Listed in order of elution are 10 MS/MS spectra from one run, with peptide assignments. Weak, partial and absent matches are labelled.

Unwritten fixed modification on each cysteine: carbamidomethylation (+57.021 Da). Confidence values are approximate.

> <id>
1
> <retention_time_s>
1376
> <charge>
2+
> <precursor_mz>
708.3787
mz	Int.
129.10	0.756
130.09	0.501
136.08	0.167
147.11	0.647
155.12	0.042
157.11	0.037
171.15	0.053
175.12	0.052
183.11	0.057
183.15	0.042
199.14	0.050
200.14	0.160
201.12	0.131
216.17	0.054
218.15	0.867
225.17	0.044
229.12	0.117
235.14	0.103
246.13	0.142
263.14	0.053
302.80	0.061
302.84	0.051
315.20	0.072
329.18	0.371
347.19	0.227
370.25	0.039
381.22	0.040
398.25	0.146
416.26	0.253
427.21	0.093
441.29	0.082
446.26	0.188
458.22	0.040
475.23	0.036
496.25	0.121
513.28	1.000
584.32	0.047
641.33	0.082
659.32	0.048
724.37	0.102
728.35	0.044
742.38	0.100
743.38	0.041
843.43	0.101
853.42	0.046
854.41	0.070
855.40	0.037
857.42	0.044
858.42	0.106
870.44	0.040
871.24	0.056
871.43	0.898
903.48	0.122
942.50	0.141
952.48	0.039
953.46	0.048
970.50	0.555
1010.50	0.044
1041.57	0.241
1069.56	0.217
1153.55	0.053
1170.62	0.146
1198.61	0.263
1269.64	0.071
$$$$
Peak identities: 129.10 y1-H2O, 130.09 y1-NH3, 147.11 y1, 171.15 internal-VV-CO, 199.14 internal-VV, 200.14 y2-H2O, 201.12 y2-NH3, 218.15 y2, 229.12 internal-EV, 329.18 y3-H2O, 347.19 y3, 370.25 a3, 381.22 b3-NH3, 398.25 b3, 427.21 b8-H2O++, 446.26 y4, 496.25 b4-NH3, 513.28 b4, 584.32 b5, 641.33 b6, 724.37 b7-H2O, 742.38 b7, 843.43 a8, 853.42 b8-H2O, 871.43 b8, 903.48 y9, 942.50 a9, 952.48 b9-H2O, 953.46 b9-NH3, 970.50 b9, 1041.57 a10, 1069.56 b10, 1198.61 b11, 1269.64 b12
ID: RIQN[+0.9840]AGTEVVEAK (confidence 99%)
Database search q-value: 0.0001
Source protein: Malate dehydrogenase (mdh, B4F2A1)

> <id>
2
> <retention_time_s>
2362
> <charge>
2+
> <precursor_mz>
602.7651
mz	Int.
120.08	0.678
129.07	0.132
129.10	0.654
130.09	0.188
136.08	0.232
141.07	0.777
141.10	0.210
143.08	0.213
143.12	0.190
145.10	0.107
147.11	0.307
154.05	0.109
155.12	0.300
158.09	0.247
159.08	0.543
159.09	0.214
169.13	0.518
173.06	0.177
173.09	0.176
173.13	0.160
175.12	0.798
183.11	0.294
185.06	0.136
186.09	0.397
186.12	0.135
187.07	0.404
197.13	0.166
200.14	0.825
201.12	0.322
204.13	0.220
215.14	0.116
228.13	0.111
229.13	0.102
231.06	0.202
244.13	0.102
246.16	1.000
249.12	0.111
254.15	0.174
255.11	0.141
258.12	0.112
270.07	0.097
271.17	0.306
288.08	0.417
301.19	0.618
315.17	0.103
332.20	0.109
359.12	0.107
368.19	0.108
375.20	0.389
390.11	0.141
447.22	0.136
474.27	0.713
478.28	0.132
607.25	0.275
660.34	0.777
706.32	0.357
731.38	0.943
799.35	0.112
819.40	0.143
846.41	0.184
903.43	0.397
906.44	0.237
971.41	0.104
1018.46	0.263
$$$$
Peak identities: 158.09 y1-NH3, 159.08 a2, 159.09 imm(W), 175.12 y1, 187.07 b2, 229.13 y2-NH3, 246.16 y2, 288.08 internal-DN[+0.9840]G, 359.12 b4, 375.20 y3, 474.27 y4, 660.34 y5, 731.38 y6, 846.41 y7, 903.43 y8, 1018.46 y9
ID: ADN[+0.9840]GDAWVEAR (confidence 99%)
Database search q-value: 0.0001
Source protein: Chaperone protein DnaK (dnaK, B4F2V5)

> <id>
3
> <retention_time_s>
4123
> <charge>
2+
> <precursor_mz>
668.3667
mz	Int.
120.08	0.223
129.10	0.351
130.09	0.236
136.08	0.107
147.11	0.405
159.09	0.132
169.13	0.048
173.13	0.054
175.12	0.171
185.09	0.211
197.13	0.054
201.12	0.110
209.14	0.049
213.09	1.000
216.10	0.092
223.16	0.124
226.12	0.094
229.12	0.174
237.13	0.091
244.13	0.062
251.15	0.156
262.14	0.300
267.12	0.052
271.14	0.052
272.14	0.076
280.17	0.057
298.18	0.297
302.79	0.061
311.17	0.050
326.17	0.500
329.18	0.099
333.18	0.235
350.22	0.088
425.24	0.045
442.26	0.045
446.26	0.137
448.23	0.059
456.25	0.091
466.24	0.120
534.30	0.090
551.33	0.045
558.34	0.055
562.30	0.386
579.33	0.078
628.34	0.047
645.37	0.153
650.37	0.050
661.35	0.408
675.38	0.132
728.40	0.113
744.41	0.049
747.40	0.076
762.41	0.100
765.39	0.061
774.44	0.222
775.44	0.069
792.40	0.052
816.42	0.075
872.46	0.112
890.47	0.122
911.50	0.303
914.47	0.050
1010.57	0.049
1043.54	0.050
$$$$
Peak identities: 129.10 y1-H2O, 130.09 y1-NH3, 147.11 y1, 173.13 internal-IS-CO, 185.09 a2, 201.12 internal-IS, 209.14 internal-VH-CO, 213.09 b2, 216.10 internal-SQ, 223.16 internal-HI-CO, 237.13 internal-VH, 244.13 y2-H2O, 251.15 internal-HI, 262.14 y2, 298.18 a3, 311.17 internal-ISQ-H2O, 326.17 b3, 329.18 internal-ISQ, 333.18 y3, 350.22 internal-LVH, 425.24 b4, 446.26 y4, 456.25 y8++, 466.24 internal-HISQ, 534.30 a5, 562.30 b5, 661.35 y6, 675.38 b6, 744.41 b7-H2O, 762.41 b7, 774.44 y7, 872.46 b8-H2O, 890.47 b8, 911.50 y8, 1010.57 y9
ID: [+26.0157]-EGLVHISQIADK (confidence 90%)
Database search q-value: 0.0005
Source protein: Polyribonucleotide nucleotidyltransferase (pnp, B4F2C3)

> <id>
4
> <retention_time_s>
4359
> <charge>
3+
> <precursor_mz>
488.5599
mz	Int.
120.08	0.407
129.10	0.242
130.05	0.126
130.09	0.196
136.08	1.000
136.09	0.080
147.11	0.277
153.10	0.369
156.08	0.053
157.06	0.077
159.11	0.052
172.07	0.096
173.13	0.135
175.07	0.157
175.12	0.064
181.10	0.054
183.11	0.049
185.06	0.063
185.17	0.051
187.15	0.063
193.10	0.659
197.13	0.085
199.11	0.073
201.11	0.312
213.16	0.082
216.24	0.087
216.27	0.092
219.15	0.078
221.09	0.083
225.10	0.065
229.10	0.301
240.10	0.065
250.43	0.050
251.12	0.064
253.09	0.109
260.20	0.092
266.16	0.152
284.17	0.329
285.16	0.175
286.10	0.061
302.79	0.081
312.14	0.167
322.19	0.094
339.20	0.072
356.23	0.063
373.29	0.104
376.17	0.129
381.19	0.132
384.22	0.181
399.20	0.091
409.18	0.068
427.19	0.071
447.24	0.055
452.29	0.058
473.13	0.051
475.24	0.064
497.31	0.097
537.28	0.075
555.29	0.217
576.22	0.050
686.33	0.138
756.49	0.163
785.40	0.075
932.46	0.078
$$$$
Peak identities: 120.08 imm(F), 129.10 y1-H2O, 130.09 y1-NH3, 147.11 y1, 175.07 a2, 185.06 b2-H2O, 266.16 y2-H2O, 284.17 y2, 286.10 b3-H2O, 376.17 internal-PMF, 381.19 y3-H2O, 399.20 y3, 409.18 internal-GVN[+0.9840]H, 555.29 y5, 686.33 y6, 785.40 y7, 932.46 y8
ID: DSTPMFVMGVN[+0.9840]HK (confidence 99%)
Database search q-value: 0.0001
Source protein: Glyceraldehyde-3-phosphate dehydrogenase (gapA, B4EXT7)

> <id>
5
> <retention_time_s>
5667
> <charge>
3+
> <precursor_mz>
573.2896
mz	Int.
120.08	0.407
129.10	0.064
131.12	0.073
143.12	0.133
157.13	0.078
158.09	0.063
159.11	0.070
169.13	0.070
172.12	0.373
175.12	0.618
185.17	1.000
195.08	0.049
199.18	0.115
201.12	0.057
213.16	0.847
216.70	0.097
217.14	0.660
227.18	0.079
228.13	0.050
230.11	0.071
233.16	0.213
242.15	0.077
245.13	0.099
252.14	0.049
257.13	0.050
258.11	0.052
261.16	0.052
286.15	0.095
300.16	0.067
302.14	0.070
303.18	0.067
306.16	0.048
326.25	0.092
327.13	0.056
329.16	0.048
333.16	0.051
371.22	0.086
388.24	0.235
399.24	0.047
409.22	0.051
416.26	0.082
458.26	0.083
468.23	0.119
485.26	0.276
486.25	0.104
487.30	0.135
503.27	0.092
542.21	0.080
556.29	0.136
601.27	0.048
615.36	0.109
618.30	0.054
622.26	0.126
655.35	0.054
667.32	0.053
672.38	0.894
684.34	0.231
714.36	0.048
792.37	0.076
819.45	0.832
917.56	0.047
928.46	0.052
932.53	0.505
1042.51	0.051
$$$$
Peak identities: 158.09 y1-NH3, 175.12 y1, 217.14 a2, 245.13 b2, 252.14 y4++, 300.16 internal-DAL, 302.14 internal-SVD, 329.16 internal-N[+0.9840]GR, 371.22 y3-NH3, 388.24 y3, 458.26 y8++, 485.26 y4-H2O, 486.25 y4-NH3, 503.27 y4, 556.29 y10-H2O++, 601.27 y5-NH3, 618.30 y5, 714.36 y6-NH3
ID: MLQESVDALLDN[+0.9840]GRR (confidence 80%)

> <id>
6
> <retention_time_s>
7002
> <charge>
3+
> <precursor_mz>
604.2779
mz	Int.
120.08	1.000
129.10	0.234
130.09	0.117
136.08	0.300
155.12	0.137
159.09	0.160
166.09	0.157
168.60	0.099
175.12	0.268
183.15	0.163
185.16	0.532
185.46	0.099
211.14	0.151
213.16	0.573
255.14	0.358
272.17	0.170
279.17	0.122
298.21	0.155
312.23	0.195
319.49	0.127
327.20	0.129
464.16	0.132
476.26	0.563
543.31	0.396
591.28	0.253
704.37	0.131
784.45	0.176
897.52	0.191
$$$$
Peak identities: 120.08 imm(F), 175.12 y1, 255.14 y2-NH3, 272.17 y2, 476.26 y4, 591.28 y5, 704.37 y6
ID: QDDCRN[+0.9840]GFLLDGFPR (confidence 75%)

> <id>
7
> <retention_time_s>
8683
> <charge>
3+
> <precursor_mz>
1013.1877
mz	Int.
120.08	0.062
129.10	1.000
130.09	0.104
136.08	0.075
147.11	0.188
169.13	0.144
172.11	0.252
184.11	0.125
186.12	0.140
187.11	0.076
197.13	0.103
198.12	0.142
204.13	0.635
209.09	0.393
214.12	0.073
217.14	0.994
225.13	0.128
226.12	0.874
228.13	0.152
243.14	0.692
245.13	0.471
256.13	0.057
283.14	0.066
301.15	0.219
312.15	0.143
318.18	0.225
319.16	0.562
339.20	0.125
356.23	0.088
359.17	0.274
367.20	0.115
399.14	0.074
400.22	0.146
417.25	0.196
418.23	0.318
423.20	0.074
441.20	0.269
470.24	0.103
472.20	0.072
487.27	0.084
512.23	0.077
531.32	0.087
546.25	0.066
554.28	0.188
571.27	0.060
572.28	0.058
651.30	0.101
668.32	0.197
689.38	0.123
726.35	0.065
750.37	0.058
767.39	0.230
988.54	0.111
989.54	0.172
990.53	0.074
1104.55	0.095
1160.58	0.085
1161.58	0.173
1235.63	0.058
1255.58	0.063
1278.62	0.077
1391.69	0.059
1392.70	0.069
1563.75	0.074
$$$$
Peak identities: 129.10 y1-H2O, 130.09 y1-NH3, 147.11 y1, 186.12 y2-H2O, 187.11 y2-NH3, 204.13 y2, 217.14 a2, 245.13 b2, 301.15 y3-H2O, 312.15 internal-PVD, 319.16 y3, 356.23 internal-LNK, 359.17 b3, 399.14 internal-TCH, 400.22 y4-H2O, 418.23 y4, 441.20 internal-PVDE, 470.24 b4-NH3, 472.20 internal-DELN, 487.27 b4, 512.23 internal-ITCH, 531.32 y5, 554.28 internal-PVDEL, 572.28 y13-NH3++, 689.38 y7, 1160.58 y13, 1235.63 b11-H2O, 1392.70 y15-H2O
ID: MLNKPVDELNVITCHLGNGGSVSAIVN[+0.9840]GK (confidence 85%)
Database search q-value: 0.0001
Source protein: Acetate kinase (ackA, B4EZD9)

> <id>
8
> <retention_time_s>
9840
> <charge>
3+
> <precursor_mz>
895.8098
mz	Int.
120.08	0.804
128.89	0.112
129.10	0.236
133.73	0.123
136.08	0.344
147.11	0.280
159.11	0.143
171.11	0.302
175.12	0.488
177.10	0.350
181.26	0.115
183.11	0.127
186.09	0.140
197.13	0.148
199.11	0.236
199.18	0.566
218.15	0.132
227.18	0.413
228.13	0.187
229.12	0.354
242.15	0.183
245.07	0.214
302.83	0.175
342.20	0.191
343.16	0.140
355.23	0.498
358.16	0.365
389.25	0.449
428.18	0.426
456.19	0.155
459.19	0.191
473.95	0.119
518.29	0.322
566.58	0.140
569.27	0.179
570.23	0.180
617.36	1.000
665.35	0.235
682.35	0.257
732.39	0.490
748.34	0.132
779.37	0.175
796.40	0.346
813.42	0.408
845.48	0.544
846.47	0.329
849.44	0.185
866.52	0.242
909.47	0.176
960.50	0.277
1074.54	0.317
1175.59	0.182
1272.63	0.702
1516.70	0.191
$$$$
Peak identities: 171.11 internal-PT-CO, 175.12 y1, 199.11 internal-PT, 199.18 a2, 227.18 b2, 228.13 internal-QV, 229.12 internal-LD, 242.15 internal-LQ, 245.07 internal-DE, 342.20 internal-LLD, 343.16 internal-NDL, 355.23 b3, 358.16 internal-LDE, 389.25 y3, 428.18 internal-PTND, 518.29 y4, 617.36 y5, 732.39 y6, 845.48 y7, 960.50 y8, 1074.54 y9, 1175.59 y10, 1272.63 y11, 1516.70 y13
ID: LLQVGGNM[+15.9949]LLLDEPTNDLDVETLR picked at isotope +1 (confidence 85%); LLQVGGN[+0.9840]M[+15.9949]LLLDEPTNDLDVETLR (confidence 5%)
Deamidation and a 13C precursor both add about 1 Da.
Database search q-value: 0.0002
Source protein: Energy-dependent translational throttle protein EttA (ettA, B4EY48)

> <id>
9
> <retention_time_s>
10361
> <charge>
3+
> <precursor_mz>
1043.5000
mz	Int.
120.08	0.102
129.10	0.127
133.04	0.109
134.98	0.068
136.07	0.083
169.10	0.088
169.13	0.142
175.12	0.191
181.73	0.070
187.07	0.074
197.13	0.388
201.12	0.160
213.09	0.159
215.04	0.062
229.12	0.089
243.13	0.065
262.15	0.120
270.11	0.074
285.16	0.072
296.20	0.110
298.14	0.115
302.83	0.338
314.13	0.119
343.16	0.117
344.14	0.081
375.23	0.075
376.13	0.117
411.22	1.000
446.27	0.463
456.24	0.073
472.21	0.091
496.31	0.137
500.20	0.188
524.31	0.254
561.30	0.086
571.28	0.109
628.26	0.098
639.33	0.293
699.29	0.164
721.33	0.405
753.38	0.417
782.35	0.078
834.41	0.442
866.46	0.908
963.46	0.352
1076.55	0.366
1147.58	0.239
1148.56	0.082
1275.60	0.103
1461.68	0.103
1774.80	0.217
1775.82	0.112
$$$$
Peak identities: 133.04 imm(C(cam)), 169.13 a2, 175.12 y1, 187.07 internal-GE, 197.13 b2, 201.12 internal-LS, 213.09 internal-PD, 229.12 internal-DI, 243.13 internal-LE, 262.15 y2, 296.20 b3, 314.13 internal-PDT, 343.16 internal-IDN, 344.14 internal-DID, 375.23 y3, 376.13 internal-CSQ, 411.22 b4, 446.27 y4, 496.31 a5, 500.20 internal-PDTGE, 524.31 b5, 561.30 y5, 628.26 internal-PDTGEQ, 639.33 b6, 721.33 y6, 753.38 b7, 834.41 y7, 866.46 b8, 963.46 y8, 1076.55 y9, 1147.58 y10, 1461.68 y13, 1774.80 y16
ID: [+26.0157]-LGVDIDNLLCSQPDTGEQALEICDALSR (confidence 90%)
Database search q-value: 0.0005
Source protein: Protein RecA (recA, B4EUV6)

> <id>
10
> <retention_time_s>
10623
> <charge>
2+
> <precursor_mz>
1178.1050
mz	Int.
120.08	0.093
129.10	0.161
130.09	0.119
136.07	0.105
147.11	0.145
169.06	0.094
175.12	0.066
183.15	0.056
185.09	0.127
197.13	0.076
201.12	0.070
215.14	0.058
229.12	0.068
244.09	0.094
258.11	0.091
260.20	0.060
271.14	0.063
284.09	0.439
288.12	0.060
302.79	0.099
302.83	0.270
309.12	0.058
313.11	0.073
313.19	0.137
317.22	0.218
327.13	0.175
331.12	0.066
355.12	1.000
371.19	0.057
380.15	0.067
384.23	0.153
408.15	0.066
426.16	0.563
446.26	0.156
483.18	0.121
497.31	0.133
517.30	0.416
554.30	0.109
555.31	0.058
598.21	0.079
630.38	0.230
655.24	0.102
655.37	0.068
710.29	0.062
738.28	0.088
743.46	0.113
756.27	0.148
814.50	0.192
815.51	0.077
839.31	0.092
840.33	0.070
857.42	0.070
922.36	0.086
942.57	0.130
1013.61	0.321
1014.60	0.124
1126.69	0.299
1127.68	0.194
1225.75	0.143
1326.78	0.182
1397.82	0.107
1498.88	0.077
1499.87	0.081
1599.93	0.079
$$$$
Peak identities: 129.10 y1-H2O, 130.09 y1-NH3, 147.11 y1, 169.06 b2, 201.12 internal-TV, 244.09 internal-AGD, 258.11 internal-DAA, 260.20 y2, 271.14 internal-AQA, 284.09 b3, 313.19 internal-LAQ, 317.22 y3, 327.13 a4, 331.12 internal-GDGT, 355.12 b4, 371.19 internal-IAEG, 384.23 internal-LAQA, 408.15 b5-H2O, 426.16 b5, 446.26 y4, 483.18 b6, 517.30 y5, 598.21 b7, 630.38 y6, 655.24 b8, 738.28 b9-H2O, 743.46 y7, 756.27 b9, 814.50 y8, 839.31 b10-H2O, 942.57 y9, 1013.61 y10, 1126.69 y11, 1225.75 y12, 1326.78 y13, 1397.82 y14, 1498.88 y15, 1499.87 y15 13C, 1599.93 y16
ID: AN[-17.0265]DAAGDGTTTATVLAQAIIAEGLK (confidence 75%)

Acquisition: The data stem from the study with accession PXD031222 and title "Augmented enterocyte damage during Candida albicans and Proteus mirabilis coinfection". Species in the dataset: Candida albicans and Proteus mirabilis HI4320. Conditions of this sample: strain: HI4320; medium: KBM cell culture medium; treatment: none (unconditioned medium); time: 5 h. The protein sample was treated with trypsin for digestion. Note that the instrument was Q Exactive HF.